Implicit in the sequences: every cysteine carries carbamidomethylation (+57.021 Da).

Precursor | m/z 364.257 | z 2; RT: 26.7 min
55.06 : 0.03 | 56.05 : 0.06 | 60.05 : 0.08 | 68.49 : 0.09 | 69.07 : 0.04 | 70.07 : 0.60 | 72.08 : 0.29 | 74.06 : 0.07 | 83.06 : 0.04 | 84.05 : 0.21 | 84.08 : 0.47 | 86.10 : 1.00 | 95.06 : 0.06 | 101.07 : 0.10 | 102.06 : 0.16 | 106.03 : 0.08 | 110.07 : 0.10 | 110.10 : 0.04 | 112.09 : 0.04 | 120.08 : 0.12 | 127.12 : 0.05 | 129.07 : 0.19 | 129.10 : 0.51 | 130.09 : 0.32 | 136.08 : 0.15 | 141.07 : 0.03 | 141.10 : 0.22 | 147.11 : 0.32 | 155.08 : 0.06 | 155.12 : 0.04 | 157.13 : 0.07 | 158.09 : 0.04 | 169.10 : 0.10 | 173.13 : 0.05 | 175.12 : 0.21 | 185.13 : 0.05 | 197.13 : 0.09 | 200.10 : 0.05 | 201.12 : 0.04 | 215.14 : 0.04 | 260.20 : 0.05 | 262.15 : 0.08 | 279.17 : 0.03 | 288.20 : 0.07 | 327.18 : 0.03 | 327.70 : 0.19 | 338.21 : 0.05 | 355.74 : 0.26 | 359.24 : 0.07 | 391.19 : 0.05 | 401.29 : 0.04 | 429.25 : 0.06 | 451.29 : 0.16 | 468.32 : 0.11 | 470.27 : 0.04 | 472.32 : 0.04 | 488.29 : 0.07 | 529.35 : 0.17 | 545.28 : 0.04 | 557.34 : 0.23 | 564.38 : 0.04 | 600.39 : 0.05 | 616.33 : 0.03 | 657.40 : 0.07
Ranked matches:
* AGIILLK (85%)
* other (15%)
Modifications: none
Elemental formula: C35H66N8O8
Protein match: Obg-like ATPase 1 (Ola1, B1AYJ9)
Observed mass: 726.499 Da
Order taken from the database: A1-G2
What each peak is: 84.08 (immonium K-NH3), 86.10 (immonium L/I), 101.07 (a2+), 129.07 (b2+), 129.10 (y1-H2O+), 130.09 (y1-NH3+), 147.11 (y1+), 260.20 (y2+), 355.74 (p-NH3++), 468.32 (b5+)
Likely co-fragmented peptide: AGAGALLR, charge 2, m/z 364.72; its peaks: 175.12 (y1+), 200.10 (b3+), 288.20 (y2+), 401.29 (y3+), 472.32 (y4+), 529.35 (y5+), 600.39 (y6+), 657.40 (y7+)

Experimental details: The study's record names Homo sapiens and Mus musculus. Digestion protease: trypsin. The peptide ions were fragmented by HCD; the mass spectrometer was Q Exactive.